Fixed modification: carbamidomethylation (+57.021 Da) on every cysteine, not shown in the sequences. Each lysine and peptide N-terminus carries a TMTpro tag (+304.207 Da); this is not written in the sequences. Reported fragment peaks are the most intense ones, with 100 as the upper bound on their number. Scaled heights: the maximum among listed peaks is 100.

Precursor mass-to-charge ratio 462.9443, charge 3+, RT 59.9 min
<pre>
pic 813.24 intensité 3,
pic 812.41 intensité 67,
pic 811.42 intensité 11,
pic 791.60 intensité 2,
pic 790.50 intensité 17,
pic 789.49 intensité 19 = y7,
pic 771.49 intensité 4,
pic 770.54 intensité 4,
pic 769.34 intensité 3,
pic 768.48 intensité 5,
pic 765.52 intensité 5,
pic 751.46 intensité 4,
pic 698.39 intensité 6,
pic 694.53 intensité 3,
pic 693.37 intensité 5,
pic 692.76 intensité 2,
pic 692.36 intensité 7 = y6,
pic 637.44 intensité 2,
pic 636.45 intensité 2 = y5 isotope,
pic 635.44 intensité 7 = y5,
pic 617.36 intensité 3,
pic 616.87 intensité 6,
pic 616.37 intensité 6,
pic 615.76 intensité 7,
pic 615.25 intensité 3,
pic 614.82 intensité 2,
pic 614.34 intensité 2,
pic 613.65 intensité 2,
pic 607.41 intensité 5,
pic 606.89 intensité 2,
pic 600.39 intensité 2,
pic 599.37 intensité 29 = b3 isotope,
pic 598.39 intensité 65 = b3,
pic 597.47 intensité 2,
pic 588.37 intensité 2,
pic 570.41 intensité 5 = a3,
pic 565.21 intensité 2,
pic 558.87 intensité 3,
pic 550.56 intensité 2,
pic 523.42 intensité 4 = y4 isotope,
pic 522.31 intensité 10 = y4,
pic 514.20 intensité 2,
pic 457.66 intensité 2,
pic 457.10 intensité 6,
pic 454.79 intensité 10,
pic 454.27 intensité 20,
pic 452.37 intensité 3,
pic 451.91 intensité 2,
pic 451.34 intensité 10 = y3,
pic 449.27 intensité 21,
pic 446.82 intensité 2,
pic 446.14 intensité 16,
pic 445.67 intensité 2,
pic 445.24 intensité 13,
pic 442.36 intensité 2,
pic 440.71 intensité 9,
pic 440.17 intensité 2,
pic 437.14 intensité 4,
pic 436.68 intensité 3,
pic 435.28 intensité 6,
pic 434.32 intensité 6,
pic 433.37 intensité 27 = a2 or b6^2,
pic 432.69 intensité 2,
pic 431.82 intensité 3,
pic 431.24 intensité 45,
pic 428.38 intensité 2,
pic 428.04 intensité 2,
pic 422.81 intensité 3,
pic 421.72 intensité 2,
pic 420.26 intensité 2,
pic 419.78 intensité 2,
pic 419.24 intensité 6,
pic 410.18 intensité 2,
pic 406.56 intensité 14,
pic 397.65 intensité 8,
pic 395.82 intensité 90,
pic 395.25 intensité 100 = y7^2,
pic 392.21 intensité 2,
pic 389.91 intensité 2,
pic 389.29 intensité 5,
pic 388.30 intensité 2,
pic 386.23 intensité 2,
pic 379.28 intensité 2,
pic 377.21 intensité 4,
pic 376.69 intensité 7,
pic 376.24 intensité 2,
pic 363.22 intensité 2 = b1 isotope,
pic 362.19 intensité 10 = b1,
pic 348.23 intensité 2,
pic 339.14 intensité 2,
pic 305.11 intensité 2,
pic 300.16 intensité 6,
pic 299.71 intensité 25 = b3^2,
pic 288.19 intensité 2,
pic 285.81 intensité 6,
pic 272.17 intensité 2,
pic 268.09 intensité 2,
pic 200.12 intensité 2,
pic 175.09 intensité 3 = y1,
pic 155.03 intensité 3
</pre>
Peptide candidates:
  GVHPGLAYLR | 99%
Chemical formula: C58[13C]7H104N16[15N]2O15
Theoretical neutral mass: 1385.8104 Da
Matched intensity: 36%
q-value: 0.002
Protein match: Putative 6-phospho-beta-glucosidase (KY5_7006, A0A291QKL9)
Protein positions: 437-446
Order taken from the database: V2-H3, Y8-L9

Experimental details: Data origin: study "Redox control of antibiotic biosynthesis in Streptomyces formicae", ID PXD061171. Sample: Streptomyces formicae. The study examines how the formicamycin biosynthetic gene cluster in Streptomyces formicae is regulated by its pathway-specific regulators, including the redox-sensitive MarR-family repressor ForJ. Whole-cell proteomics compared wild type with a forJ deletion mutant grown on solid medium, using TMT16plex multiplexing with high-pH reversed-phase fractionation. Conditions of this sample: material: whole-cell biomass; medium: SFM agar; time: 5 days growth. Protein cleavage by trypsin. Tandem mass spectra were obtained on Orbitrap Eclipse by means of CID fragmentation. Fragments were measured at unit resolution, so match them within 0.5 m/z.